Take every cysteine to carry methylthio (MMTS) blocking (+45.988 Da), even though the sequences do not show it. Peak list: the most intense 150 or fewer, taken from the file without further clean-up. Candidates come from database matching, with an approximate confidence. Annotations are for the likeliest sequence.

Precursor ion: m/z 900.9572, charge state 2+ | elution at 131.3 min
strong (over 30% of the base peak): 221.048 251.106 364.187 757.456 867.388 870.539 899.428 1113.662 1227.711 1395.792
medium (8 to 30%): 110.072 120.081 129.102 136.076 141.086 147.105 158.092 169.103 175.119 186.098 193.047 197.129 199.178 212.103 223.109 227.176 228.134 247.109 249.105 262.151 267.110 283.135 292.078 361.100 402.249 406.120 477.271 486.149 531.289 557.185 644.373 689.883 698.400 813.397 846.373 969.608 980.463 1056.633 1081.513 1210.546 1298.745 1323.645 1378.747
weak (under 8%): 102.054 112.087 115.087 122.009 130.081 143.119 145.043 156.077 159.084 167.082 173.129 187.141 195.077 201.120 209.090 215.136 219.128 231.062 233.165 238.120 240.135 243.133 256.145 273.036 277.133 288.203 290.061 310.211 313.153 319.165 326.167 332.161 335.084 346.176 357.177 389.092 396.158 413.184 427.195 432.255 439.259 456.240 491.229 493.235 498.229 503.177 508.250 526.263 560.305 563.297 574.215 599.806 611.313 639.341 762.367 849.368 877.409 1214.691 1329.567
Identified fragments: 175.119 = y1; 288.203 = y2; 402.249 = y3; 531.289 = y4; 644.373 = y5; 757.456 = y6; 870.539 = y7; 969.608 = y8; 1056.633 = y9; 1113.662 = y10; 1227.711 = y11; 1298.745 = y12; 1395.792 = y13; 698.400 = y13 2+; 292.078 = b3; 406.120 = b4; 503.177 = b5; 574.215 = b6; 158.092 = y1-NH3; 689.883 = y13-NH3 2+; 389.092 = b4-NH3; 486.149 = b5-NH3; 557.185 = b6-NH3; 193.047 = a2; 212.103 = internal-NP; 227.176 = internal-IL; 228.134 = internal-NL; 243.133 = internal-LE; 335.084 = internal-CAN; 357.177 = internal-LEN; 427.195 = internal-PANGS; 526.263 = internal-PANGSV; 102.054 = immonium E; 112.087 = immonium R-NH3
ID: ACANPANGSVILLENLR
Match probability: 0.99
Competing matches: none
Modified residues: only the fixed ones; Calculated mass: 1799.9022 Da; Matched intensity: 42%; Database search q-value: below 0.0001; Protein match: Phosphoglycerate kinase (PGK, P51903); Position in protein: 107-123; Protein's organism: Gallus gallus; Neutral mass: 1799.900 Da; Stretches of unproven order: A1-A3

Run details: Organism: Gallus gallus. Experimental condition: strain: specific-pathogen-free White Leghorn; material: spleen; time: 4 days post-infection. Digestion protease: trypsin. Instrument of acquisition: Q Exactive.